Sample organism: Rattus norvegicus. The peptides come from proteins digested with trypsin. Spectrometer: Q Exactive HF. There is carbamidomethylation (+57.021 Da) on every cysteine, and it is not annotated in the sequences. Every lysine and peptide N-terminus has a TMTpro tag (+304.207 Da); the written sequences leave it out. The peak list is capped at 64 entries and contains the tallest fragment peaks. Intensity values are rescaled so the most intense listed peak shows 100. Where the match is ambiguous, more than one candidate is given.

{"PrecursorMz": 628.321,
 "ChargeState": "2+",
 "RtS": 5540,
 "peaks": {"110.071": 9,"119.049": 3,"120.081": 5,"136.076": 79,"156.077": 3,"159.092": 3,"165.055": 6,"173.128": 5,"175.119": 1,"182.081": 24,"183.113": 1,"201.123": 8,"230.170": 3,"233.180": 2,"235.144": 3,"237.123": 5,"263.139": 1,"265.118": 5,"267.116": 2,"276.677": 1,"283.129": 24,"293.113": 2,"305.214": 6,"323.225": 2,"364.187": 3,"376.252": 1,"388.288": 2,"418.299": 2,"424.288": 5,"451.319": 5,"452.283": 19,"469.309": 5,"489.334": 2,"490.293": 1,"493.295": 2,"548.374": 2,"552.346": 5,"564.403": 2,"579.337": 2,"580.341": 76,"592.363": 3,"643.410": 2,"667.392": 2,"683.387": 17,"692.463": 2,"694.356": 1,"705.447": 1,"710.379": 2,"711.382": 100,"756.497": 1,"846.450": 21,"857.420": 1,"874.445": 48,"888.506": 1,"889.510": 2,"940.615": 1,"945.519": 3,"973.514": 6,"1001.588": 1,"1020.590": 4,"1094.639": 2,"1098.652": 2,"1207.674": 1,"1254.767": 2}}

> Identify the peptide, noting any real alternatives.
  FQMYVTY (0.99)

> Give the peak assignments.
182.081 = y1+ | 283.129 = y2+ | 452.283 = b1+ | 580.341 = b2+ | 711.382 = b3+ | 874.445 = b4+ | 973.514 = b5+ | 265.118 = y2-H2O+ | 364.187 = y3-H2O+ | 694.356 = b3-NH3+ | 857.420 = b4-NH3+ | 424.288 = a1+ | 552.346 = a2+ | 683.387 = a3+ | 846.450 = a4+ | 945.519 = a5+ | 173.128 = int VT-CO | 183.113 = int VT-H2O | 201.123 = int VT | 235.144 = int YV-CO | 263.139 = int YV | 120.081 = imm. F | 136.076 = imm. Y | 305.214 = cleaved tag

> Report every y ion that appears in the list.
y1 and y2.